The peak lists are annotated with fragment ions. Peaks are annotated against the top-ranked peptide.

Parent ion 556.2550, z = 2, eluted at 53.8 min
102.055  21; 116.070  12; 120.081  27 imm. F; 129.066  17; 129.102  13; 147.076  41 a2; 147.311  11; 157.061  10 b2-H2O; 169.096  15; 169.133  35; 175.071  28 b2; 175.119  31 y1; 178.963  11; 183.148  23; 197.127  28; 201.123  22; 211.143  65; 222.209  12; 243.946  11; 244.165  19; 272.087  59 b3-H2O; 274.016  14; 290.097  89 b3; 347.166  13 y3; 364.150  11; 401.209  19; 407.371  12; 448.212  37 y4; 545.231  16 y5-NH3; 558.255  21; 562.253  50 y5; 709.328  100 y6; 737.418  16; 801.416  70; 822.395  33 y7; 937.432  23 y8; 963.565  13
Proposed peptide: SSDLFNTGDR
Confidence: firm
Close rivals: nothing close
Molecular formula: C45H70N14O19; Explained intensity: 53%; Bonds covered: 7 of 9; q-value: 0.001; Precursor neutral mass: 1110.495 Da

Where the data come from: Species listed for the study: Physcomitrium patens and Arabidopsis thaliana. Protease: trypsin. The peptides were measured on Q Exactive.